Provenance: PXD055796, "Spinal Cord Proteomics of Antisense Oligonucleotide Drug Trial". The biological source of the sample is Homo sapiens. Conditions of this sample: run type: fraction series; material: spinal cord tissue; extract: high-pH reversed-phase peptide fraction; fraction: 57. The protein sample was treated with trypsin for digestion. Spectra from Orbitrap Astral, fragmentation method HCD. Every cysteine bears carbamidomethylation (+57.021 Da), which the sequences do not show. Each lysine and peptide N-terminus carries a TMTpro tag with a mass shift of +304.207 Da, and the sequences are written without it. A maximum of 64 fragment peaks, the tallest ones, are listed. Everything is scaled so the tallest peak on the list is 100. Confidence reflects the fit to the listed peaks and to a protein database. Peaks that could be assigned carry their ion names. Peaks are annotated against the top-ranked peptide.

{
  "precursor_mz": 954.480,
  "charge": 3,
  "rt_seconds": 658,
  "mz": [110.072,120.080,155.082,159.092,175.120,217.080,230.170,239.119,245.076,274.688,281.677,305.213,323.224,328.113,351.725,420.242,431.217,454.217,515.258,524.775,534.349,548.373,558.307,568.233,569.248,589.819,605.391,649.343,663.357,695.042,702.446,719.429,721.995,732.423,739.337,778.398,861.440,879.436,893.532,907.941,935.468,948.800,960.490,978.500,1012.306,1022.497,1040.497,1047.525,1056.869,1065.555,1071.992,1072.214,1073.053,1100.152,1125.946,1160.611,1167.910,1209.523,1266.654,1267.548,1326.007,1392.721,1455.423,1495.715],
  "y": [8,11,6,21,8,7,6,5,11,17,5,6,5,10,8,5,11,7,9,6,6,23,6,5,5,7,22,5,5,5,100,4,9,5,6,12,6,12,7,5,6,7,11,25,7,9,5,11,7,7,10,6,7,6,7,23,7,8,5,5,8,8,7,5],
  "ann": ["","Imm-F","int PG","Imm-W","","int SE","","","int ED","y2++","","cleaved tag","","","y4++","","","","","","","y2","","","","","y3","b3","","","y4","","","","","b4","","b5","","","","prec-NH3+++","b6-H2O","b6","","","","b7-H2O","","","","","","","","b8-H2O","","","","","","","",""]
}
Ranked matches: {"EQSETVSLSEDETFSWPGPK": "high, 90%"}
PTMs: only the fixed ones
Molecular formula: C114[13C]14H195N25[15N]4O44
Calculated mass: 2860.4264 Da
Bonds covered: 7 of 19
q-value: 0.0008
Protein match: Rho GTPase-activating protein 21 (ARHGAP21, Q5T5U3)
Residues: 30-49
Observed mass: 2860.418 Da
Residues whose order the peaks leave open: E1-S3, S7-W16, P19-K20